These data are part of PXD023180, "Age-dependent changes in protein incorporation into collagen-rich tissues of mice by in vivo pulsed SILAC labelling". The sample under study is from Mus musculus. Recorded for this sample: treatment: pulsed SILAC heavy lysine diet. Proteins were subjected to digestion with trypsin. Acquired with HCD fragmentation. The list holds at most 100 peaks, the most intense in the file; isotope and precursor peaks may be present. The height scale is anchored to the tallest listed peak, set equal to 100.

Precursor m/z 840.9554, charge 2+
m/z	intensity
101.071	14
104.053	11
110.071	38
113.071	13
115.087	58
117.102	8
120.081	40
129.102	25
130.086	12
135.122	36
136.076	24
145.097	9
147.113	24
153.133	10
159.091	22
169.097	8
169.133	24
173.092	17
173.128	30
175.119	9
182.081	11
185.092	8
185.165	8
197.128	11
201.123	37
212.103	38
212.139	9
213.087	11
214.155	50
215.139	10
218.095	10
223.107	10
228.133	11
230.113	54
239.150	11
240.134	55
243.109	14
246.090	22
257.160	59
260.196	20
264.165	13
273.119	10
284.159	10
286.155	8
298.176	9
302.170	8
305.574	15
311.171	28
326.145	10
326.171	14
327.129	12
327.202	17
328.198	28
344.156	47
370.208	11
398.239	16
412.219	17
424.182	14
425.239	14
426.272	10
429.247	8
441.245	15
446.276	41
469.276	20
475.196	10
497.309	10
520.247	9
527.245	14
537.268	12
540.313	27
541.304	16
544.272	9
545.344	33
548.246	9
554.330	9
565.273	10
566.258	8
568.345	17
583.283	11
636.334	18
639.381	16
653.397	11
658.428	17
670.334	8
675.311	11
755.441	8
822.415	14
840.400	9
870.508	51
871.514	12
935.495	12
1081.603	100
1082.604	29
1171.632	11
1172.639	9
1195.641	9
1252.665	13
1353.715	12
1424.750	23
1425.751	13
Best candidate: VR(cit)ATGNPNPDIVWLK
P(correct): 90%
PTMs: citrullination on R2; Elemental formula: C76H121N21O22; Calculated mass: 1679.8995 Da; Precursor error: -1.9 ppm; Bond coverage: 11 of 14; Source protein: Titin (Ttn, A2ASS6); Position in protein: 1583-1597
Fragment assignments:
ion	m/z
y1-H2O	129.102
y1-NH3	130.086
y1	147.113
imm(W)	159.091
int ATG-H2O	212.103
int ATG	230.113
b2-H2O	239.150
b2-NH3	240.134
b2	257.160
y2	260.196
int TGN	273.119
b3-NH3	311.171
int NPN	326.145
int PDI	326.171
int NPD	327.129
b3	328.198
int ATGN	344.156
b4-NH3	412.219
int PNPD	424.182
int PDIV	425.239
b4	429.247
y3	446.276
int PNPDI	537.268
y9++	541.304
y4	545.344
b6-NH3	583.283
int PNPDIV	636.334
y5	658.428
y6-H2O	755.441
y7	870.508
y7 isotope	871.514
y9	1081.603
y9 isotope	1082.604
y10	1195.641
y11	1252.665
y12	1353.715
y13	1424.750
y13 isotope	1425.751